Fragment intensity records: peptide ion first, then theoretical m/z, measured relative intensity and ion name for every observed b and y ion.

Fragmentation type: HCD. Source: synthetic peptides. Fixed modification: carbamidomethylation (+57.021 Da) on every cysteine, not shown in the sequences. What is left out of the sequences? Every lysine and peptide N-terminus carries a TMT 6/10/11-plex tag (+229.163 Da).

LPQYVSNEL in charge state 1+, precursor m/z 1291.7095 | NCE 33
#1 261.145;0.01 y2
#2 343.254;1.00 b1
#3 440.307;0.08 b2
#4 568.366;0.43 b3
#5 724.351;0.04 y6
#6 731.429;0.65 b4
#7 830.497;0.43 b5
#8 917.529;0.17 b6
#9 949.463;0.30 y8
#10 1031.572;0.12 b7
#11 1160.615;0.16 b8

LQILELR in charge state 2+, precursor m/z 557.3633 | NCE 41
#1 175.119;0.72 y1
#2 288.203;1.00 y2
#3 343.254;0.28 b1
#4 417.246;0.04 y3
#5 471.313;0.78 b2
#6 530.330;0.08 y4
#7 584.397;0.70 b3
#8 643.414;0.10 y5
#9 697.481;0.43 b4
#10 771.472;0.18 y6
#11 826.524;0.47 b5

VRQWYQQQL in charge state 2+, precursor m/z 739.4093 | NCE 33
#1 132.102;0.03 y1
#2 260.160;0.12 y2
#3 329.239;0.08 b1
#4 388.219;0.04 y3
#5 481.774;0.07 b5^2
#6 485.340;0.08 b2
#7 545.803;0.38 b6^2
#8 609.833;0.76 b7^2
#9 613.398;0.05 b3
#10 673.862;1.00 b8^2
#11 799.478;0.12 b4
#12 962.541;0.14 b5
#13 1090.599;0.24 b6
#14 1149.580;0.06 y8
#15 1218.658;0.17 b7

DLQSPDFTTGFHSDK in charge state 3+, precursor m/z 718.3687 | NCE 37
#1 345.197;0.24 b1
#2 358.200;0.42 y4^2
#3 376.276;0.61 y1
#4 431.735;0.04 y5^2
#5 458.281;0.25 b2
#6 460.245;0.07 y6^2
#7 491.303;0.27 y2
#8 510.769;0.07 y7^2
#9 561.293;0.04 y8^2
#10 578.335;1.00 y3
#11 586.340;0.52 b3
#12 673.372;0.63 b4
#13 692.341;0.01 y10^2
#14 715.394;0.42 y4
#15 740.867;0.04 y11^2
#16 770.425;0.01 b5
#17 784.383;0.02 y12^2
#18 788.386;0.02 b12^2
#19 862.462;0.09 y5
#20 885.452;0.71 b6
#21 919.484;0.17 y6
#22 1020.531;0.12 y7
#23 1032.520;0.14 b7
#24 1121.579;0.05 y8
#25 1133.568;0.06 b8
#26 1234.615;0.02 b9
#27 1291.637;0.09 b10
#28 1438.705;0.06 b11
#29 1480.727;0.02 y11

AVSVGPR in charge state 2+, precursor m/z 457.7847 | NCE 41
#1 175.119;0.95 y1
#2 272.172;0.07 y2
#3 301.207;0.51 b1
#4 329.193;0.12 y3
#5 400.276;0.32 b2
#6 428.262;0.08 y4
#7 487.308;1.00 b3
#8 515.294;0.19 y5
#9 586.376;0.30 b4
#10 614.362;0.10 y6
#11 643.398;0.53 b5

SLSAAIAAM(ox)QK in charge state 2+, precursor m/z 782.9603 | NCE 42
#1 317.202;0.53 b1
#2 376.276;0.30 y1
#3 430.286;0.30 b2
#4 504.334;0.22 y2
#5 517.318;0.47 b3
#6 588.355;0.64 b4
#7 651.370;0.01 y3
#8 659.393;1.00 b5
#9 772.477;0.39 b6
#10 793.444;0.02 y5
#11 843.514;0.35 b7
#12 914.551;0.18 b8

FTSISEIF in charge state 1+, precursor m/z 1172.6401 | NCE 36
#1 377.239;0.66 b1
#2 478.286;0.52 b2
#3 565.318;1.00 b3
#4 678.402;0.31 b4
#5 765.434;0.35 b5
#6 894.477;0.26 b6

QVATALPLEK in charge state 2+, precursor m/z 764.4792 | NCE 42
#1 358.229;1.00 b1
#2 376.276;0.40 y1
#3 457.297;0.43 b2
#4 505.318;0.19 y2
#5 528.334;0.32 b3
#6 618.402;0.06 y3
#7 629.382;0.38 b4
#8 700.419;0.38 b5
#9 715.455;0.58 y4
#10 813.503;0.15 b6
#11 828.539;0.06 y5
#12 899.576;0.03 y6
#13 1000.624;0.03 y7
#14 1071.661;0.03 y8

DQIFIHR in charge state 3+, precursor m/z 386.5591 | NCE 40
#1 156.593;0.06 y2^2
#2 175.119;0.90 y1
#3 213.135;0.03 y3^2
#4 312.178;0.33 y2
#5 345.197;0.79 b1
#6 425.262;0.36 y3
#7 473.256;1.00 b2
#8 572.330;0.28 y4
#9 586.340;0.21 b3
#10 733.408;0.03 b4